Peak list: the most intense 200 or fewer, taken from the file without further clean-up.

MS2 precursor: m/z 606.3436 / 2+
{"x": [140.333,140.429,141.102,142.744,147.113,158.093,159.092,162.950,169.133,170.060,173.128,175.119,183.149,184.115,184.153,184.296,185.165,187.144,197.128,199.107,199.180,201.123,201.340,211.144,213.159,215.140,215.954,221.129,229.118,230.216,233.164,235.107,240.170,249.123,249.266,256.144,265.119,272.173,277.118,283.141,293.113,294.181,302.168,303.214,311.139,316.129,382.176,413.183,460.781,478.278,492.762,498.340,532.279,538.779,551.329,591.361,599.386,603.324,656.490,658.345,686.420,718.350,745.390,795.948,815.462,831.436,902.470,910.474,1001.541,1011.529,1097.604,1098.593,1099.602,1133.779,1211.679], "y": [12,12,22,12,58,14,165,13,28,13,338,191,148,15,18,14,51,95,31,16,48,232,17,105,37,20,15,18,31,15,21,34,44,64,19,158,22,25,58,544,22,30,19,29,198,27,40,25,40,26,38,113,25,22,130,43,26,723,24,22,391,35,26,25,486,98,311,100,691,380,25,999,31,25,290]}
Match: LPWESTPILR
Assignment confidence: 99%
Also possible: -
Mods: none
Elemental formula: C57H90N14O15
Calculated monoisotopic mass: 1210.6710 Da
Explained intensity: 45%
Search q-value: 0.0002
Measured neutral mass: 1210.673 Da
Order taken from the database: P7-L9
What each peak is: [(158.093, "y1-NH3"), (159.092, "imm(W)"), (175.119, "y1"), (183.149, "a2"), (184.153, "a2 13C"), (199.107, "int(TP)"), (211.144, "b2"), (316.129, "int(WE)"), (413.183, "int(PWE)"), (492.762, "y8-NH3++"), (498.340, "y4"), (599.386, "y5"), (686.420, "y6"), (815.462, "y7"), (1001.541, "y8"), (1098.593, "y9"), (1099.602, "y9 13C"), (1211.679, "p")]

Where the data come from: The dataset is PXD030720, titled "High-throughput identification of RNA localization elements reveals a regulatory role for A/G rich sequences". Organism(s): Mus musculus. enzyme=trypsin. Instrument of acquisition: Q Exactive HF. Processing: isotope clusters collapsed and converted to charge 1; other peaks left as measured.